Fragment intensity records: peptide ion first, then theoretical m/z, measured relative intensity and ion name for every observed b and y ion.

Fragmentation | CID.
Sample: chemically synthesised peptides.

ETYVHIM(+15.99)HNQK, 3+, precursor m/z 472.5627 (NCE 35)
445.707	100	b7²⁺
462.229	42	y7²⁺
511.764	33	y8²⁺
593.295	25	y9²⁺

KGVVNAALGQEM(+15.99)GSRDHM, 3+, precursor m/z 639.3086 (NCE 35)
285.192	4	b3
287.117	8	y2
351.653	2	y6²⁺
384.261	10	b4
402.144	4	y3
405.745	4	b9²⁺
425.171	8	y7²⁺
489.692	4	y8²⁺
498.303	4	b5
534.296	6	b11²⁺
553.721	6	y9²⁺
558.245	6	y4
569.341	12	b6
582.232	18	y10²⁺
607.814	14	b12²⁺
674.293	8	y12²⁺
702.299	20	y6
709.811	6	y13²⁺
753.462	20	b8
757.891	12	b15²⁺
766.833	31	y14²⁺
810.483	8	b9
815.404	41	b16²⁺
816.367	31	y15²⁺
849.334	12	y7
865.901	20	y16²⁺
883.934	41	b17²⁺
894.412	100	y17²⁺
938.542	8	b10
978.377	6	y8
1067.584	6	b11
1163.457	6	y10

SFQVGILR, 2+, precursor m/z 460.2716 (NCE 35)
175.119	25	y1
229.658	2	y4²⁺
235.108	44	b2
288.203	35	y2
343.221	62	y6²⁺
363.166	57	b3
401.287	18	y3
416.756	17	y7²⁺
519.256	10	b5
557.377	91	y5
632.340	13	b6
685.436	100	y6
745.424	8	b7

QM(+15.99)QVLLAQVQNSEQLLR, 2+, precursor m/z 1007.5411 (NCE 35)
401.287	8	y3
503.228	12	b4
529.346	15	y4
543.799	8	y9²⁺
616.312	15	b5
658.388	12	y5
729.396	31	b6
745.420	27	y6
756.431	4	y13²⁺
800.433	19	b7
805.965	8	y14²⁺
859.463	46	y7
869.994	12	y15²⁺
928.492	19	b8
943.512	42	y16²⁺
987.522	85	y8
1027.560	23	b9
1086.590	54	y9
1155.619	15	b10
1214.649	58	y10
1269.662	12	b11
1285.686	100	y11
1398.770	54	y12
1511.854	23	y13
1839.963	8	b16

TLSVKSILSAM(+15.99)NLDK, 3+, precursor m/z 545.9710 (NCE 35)
215.139	9	b2
245.137	3	y4²⁺
262.140	2	y2
302.171	2	b3
354.173	2	y6²⁺
375.224	1	y3
397.689	9	y7²⁺
421.771	3	b8²⁺
454.231	5	y8²⁺
465.287	2	b9²⁺
489.267	5	y4
500.806	3	b10²⁺
510.773	3	y9²⁺
529.334	7	b5
574.323	1	b11²⁺
618.337	2	y11²⁺
631.345	1	b12²⁺
636.302	5	y5
667.871	2	y12²⁺
687.887	3	b13²⁺
707.339	4	y6
711.387	100	y13²⁺
729.451	5	b7
745.400	4	b14²⁺
767.929	2	y14²⁺
794.371	13	y7
842.535	4	b8
907.455	2	y8

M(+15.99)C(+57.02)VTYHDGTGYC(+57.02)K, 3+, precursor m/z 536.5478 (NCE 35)
307.143	2	y2
308.073	16	b2
314.642	4	y5²⁺
343.152	4	y6²⁺
404.659	16	b6²⁺
407.142	14	b3
462.173	16	b7²⁺
469.195	25	y8²⁺
470.207	10	y3
490.684	4	b8²⁺
508.189	12	b4
527.228	73	y4
550.727	12	y9²⁺
601.251	100	y10²⁺
628.276	4	y5
651.250	98	b11²⁺
671.253	6	b5
685.297	18	y6
731.265	25	b12²⁺
800.324	22	y7

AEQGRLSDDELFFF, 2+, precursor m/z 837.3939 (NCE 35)
313.155	17	y2
460.223	7	y3
542.268	5	b5
551.244	3	b10²⁺
573.307	3	y4
607.786	8	b11²⁺
644.814	4	y10²⁺
655.352	7	b6
673.325	3	y11²⁺
681.320	57	b12²⁺
702.350	4	y5
737.354	15	y12²⁺
742.384	8	b7
754.854	100	b13²⁺
801.875	6	y13²⁺
817.377	3	y6
857.411	6	b8
932.404	1	y7
972.438	6	b9
1019.436	3	y8
1101.481	10	b10
1132.520	2	y9
1214.565	31	b11
1345.642	2	y11
1361.633	53	b12